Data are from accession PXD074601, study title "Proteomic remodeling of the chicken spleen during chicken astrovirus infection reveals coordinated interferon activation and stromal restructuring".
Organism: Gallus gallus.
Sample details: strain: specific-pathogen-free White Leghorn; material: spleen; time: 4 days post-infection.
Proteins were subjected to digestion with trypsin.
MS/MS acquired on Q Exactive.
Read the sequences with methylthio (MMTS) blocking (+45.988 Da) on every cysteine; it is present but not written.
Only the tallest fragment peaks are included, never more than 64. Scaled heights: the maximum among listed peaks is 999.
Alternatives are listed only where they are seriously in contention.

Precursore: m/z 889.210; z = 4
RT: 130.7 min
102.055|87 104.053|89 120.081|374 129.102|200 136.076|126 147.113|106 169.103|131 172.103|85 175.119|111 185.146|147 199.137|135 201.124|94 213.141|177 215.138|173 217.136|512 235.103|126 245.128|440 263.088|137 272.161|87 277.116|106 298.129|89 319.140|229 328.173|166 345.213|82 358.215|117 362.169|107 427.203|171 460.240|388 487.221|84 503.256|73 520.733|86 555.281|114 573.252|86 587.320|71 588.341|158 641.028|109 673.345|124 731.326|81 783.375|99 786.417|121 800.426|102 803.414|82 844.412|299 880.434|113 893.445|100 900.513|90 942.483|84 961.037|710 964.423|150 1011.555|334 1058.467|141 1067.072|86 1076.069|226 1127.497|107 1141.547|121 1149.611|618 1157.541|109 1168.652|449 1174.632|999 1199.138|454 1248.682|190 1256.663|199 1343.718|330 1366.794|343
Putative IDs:
1. MLIEEDPTEVVFETPAEEKPVEIQLVKPESK	90%
Modified residues: none; Formula: C159H257N35O54S; Share of listed intensity explained: 48%; Backbone bonds with an ion: 13 of 30; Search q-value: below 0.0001; Neutral mass: 3552.811 Da; Order not shown by the fragments: M1-L2, E4-D6, P7-E9, P15-K19, P20-V26, P28-S30
Identified fragments:
- y17++, 961.037
- y20++, 1149.611
- a2+, 217.136
- y21++, 1199.138
- b2+, 245.128
- y4+, 460.240
- imm F, 120.081
- y12+, 1366.794
- y18++, 1011.555
- y19++, 1076.069
- y1-H2O+, 129.102
- y22++, 1248.682
- y5+, 588.341
- b9+, 1058.467
- b3+, 358.215
- b10+, 1157.541
- y17+++, 641.028
- y1+, 147.113
- internal-FE, 277.116
- imm M, 104.053
- imm E, 102.055
- y19-H2O++, 1067.072
- b6+, 731.326